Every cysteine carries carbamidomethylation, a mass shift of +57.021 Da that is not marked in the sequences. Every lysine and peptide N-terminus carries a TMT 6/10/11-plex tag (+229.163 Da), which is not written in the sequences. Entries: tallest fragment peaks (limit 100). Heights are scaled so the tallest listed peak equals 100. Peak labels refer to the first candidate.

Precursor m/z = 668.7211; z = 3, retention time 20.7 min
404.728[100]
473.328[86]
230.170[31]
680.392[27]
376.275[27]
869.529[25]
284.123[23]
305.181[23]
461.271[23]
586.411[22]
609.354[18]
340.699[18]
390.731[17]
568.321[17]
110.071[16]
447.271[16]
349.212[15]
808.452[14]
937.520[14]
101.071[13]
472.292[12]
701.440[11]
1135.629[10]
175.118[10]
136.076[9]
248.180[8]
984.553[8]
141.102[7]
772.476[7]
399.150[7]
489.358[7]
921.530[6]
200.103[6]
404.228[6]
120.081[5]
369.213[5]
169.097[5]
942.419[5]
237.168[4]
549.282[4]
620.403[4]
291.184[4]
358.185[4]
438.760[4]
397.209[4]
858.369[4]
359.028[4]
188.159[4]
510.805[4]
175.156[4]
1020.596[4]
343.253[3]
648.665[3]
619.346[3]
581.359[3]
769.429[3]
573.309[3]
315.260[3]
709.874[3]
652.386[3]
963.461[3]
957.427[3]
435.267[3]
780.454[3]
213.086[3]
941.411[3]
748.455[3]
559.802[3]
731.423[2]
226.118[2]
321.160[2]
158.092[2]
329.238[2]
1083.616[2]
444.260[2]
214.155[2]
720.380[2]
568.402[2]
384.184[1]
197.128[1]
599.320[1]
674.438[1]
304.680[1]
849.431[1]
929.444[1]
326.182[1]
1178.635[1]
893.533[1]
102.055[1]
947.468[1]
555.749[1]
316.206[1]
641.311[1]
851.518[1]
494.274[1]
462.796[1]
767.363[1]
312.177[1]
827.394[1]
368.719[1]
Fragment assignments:
ion	m/z
y1 +K	376.275
y2 +P	473.328
y2^2	237.168
y3 +L	586.411
y4 +D	701.440
y5 +A	772.476
y6 +P	869.529
y6^2	435.267
y7 +D	984.553
y8 +V	1083.616
b1 +I	343.253
b2 +E	472.292
b3 +H	609.354
b3^2	305.181
b4 +A	680.392
b4^2	340.699
b5 +Q	808.452
b5^2	404.728
b6 +I	921.530
b6^2	461.271
b7 +V	1020.596
b7^2	510.805
b8 +D	1135.629
b8^2	568.321
b11^2 +PAD	709.874
y3-18	568.402
y6-18	851.518
b8-17^2	559.802
a1	315.260
a3	581.359
a5	780.454
a6	893.533
internal PA-28	141.102
internal PA	169.097
internal AQ	200.103
internal DP	213.086
internal DPA	284.123
internal PADL	397.209
internal DPAD	399.150
Q immonium	101.071
E immonium	102.055
H immonium	110.071
cleaved tag	230.170
Peptide call: IEHAQIVDPADLPK
Probability: 0.99
Formula: C85[13C]8H152N20[15N]2O26; Calculated monoisotopic mass: 2003.1457 Da; Precursor mass error: -2.1 ppm; Intensity explained: 73%; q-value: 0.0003; Precursor neutral mass: 2003.141 Da
Probable second peptide in the scan: TYM(+15.99)GCVLPAGLGQAPAR (3+), giving y1 175.118, y6 599.320, b3 641.311, y8 769.429, b5 858.369, y10 937.520

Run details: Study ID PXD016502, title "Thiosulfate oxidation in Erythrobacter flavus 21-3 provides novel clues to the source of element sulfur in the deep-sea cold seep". The analysed material came from Qipengyuania flava. The sample: strain: 21-3; genome: CP032228; material: cells; genotype: wild type; medium: 2216E marine broth in artificial seawater. Enzyme used for proteolysis: trypsin. Recorded with HCD fragmentation (instrument: Q Exactive Plus).